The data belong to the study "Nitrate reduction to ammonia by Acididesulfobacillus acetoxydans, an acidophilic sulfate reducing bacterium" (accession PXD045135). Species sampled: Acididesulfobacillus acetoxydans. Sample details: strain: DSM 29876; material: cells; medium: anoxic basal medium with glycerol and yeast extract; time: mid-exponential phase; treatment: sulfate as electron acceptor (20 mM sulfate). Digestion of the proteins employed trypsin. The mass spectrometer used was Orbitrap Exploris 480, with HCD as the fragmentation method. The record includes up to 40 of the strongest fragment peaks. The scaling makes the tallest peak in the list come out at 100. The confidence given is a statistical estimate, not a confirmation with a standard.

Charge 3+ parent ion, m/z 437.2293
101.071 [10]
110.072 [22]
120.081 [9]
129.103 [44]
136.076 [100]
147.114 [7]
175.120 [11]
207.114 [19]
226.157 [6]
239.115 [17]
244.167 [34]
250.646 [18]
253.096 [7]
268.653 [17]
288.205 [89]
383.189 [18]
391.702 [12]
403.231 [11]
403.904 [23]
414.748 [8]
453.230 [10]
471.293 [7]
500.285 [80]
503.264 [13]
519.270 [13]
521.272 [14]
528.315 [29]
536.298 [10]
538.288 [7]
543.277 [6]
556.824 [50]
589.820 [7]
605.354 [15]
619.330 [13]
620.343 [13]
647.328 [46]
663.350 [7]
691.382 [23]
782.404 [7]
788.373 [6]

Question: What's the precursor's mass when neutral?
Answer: The value is 1308.666 Da, the product of (m/z − 1.00728) and 3.

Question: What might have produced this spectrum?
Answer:
1. SFRQQYPDLR [0.99]

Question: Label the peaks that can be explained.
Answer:
101.071 immonium Q
120.081 immonium F
136.076 immonium Y
175.120 y1
207.114 a2
250.646 y4^2
288.205 y2
403.231 y3
500.285 y4
519.270 b4
538.288 y8^2
619.330 a5
647.328 b5
663.350 y5
Looks chimeric with: KAGYTVYGINPK (3+, m/z 437.58): y1 147.114, y2 244.167, y4 471.293, b5 521.272, y5 528.315, b6 620.343, y6 691.382